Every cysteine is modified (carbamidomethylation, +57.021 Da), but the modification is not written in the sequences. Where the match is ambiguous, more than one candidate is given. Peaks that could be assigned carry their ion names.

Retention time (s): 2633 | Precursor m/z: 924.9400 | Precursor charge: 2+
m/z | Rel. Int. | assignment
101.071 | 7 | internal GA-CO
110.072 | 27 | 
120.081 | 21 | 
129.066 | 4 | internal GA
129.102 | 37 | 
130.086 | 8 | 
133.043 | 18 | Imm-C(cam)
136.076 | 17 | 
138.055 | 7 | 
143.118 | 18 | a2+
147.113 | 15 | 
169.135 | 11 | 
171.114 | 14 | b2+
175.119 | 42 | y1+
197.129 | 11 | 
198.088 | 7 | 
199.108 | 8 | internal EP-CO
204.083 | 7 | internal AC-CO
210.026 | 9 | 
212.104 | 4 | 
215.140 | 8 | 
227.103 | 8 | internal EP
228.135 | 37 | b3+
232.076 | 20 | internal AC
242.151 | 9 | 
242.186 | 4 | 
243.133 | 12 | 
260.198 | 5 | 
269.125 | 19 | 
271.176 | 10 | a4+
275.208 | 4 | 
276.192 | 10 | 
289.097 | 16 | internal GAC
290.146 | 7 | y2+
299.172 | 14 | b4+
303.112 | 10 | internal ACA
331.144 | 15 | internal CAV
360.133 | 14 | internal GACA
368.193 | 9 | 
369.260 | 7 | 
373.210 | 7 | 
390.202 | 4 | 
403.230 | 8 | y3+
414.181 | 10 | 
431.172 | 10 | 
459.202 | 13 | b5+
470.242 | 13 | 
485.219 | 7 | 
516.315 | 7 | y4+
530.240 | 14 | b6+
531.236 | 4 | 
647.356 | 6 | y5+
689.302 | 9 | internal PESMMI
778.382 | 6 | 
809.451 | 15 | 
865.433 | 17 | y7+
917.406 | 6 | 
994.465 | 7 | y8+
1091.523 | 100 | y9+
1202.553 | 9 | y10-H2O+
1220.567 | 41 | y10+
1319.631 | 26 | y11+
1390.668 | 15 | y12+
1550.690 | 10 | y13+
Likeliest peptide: AVGACAVEPESMMIIDR
How sure: 0.99
Modifications: only the fixed ones
Chemical formula: C76H129N21O26S3
Calculated monoisotopic mass: 1847.8580 Da
Precursor mass error: +4.0 ppm
Explained intensity: 62%
Bonds covered: 14 of 16
Protein: Outer dynein arm-docking complex subunit 2 (ODAD2, Q5T2S8)
Residues: 820-836
Neutral mass: 1847.865 Da
Stretches of unproven order: A1-V2, S11-M12

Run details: The origin of the sample is Homo sapiens. Recorded for this sample: material: ejaculated spermatozoa. The peptides come from proteins digested with trypsin. The peptide ions were fragmented by HCD.